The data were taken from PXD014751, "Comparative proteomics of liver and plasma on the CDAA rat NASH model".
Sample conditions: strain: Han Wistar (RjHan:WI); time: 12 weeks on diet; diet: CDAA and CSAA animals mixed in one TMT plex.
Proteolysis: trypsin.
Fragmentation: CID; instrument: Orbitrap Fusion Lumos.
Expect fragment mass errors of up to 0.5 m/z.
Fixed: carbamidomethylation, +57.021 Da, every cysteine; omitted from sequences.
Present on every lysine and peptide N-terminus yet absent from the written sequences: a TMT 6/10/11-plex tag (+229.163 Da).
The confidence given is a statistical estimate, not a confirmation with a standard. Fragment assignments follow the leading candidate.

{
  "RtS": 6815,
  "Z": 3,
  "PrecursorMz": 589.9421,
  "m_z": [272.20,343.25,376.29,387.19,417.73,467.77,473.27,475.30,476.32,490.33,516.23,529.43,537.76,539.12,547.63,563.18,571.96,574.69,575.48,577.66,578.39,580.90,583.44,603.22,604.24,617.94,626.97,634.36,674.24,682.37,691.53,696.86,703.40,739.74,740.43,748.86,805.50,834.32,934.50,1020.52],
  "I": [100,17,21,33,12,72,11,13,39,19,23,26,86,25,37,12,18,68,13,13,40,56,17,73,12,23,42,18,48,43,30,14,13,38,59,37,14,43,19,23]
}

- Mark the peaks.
  272.20 (y2+ +PR) | 387.19 (y3+ +D) | 516.23 (y4+ +E) | 603.22 (y5+ +S) | 674.24 (y6+ +A) | 834.32 (y7+ +C) | 417.73 (y7++) | 343.25 (b1+ +I) | 634.36 (b4+ +SGF) | 805.50 (b6+ +GN) | 934.50 (b7+ +E) | 467.77 (b7++) | 547.63 (b8++ +C) | 583.44 (b9++ +A) | 626.97 (b10++ +S) | 748.86 (b12++ +ED) | 473.27 (y8-H2O++) | 617.94 (b10-H2O++) | 682.37 (b11-H2O++) | 691.53 (b11++ or b5+) | 604.24 (y5+ iso1)

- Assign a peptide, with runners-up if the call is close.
  * ISGFGNECASEDPR 99%

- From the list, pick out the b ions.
  b1, b4, b6, b7, b8, b9, b10 and b12.